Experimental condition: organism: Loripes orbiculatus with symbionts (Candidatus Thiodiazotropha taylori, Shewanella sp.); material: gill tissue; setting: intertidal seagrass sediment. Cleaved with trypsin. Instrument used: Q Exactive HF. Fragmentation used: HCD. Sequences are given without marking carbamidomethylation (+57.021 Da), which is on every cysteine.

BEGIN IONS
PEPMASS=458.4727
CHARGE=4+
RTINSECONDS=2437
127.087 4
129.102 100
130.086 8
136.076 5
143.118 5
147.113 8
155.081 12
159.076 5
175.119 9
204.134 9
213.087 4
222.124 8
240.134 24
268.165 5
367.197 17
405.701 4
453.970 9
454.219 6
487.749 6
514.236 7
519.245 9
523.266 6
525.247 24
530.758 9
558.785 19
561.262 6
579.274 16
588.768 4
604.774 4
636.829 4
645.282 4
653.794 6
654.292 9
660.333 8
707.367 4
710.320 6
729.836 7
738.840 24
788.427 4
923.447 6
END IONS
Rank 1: EKPGIMDHSEKPDYGK
Confidence: 0.99
Not ruled out: none in contention
Error: -0.1 ppm
Share of listed intensity explained: 77%
Cleavages seen: 10 of 15
Protein match: Sodium/proton-translocating pyrophosphatase (JAZ07_21350, A0A9E4N7K3)
Position in protein: 390-405
Identified fragments:
* 129.102 = y1-H2O
* 738.840 = y13^2
* 525.247 = y14^3
* 240.134 = b2-H2O
* 367.197 = y3
* 579.274 = y5
* 155.081 = int(PG)
* 453.970 = precursor-H2O^4
* 654.292 = y11^2 M+1
* 530.758 = y9^2
* 204.134 = y2
* 147.113 = y1
* 130.086 = y1-NH3
* 729.836 = y13-H2O^2
* 514.236 = int(PGIMD)
* 561.262 = y5-H2O
* 454.219 = precursor-NH3^4
* 923.447 = y8
* 653.794 = y11^2
* 136.076 = Y immonium
* 268.165 = int(PGI)
* 127.087 = int(PG-CO)
* 645.282 = y11-NH3^2
* 707.367 = y6
* 213.087 = int(PD)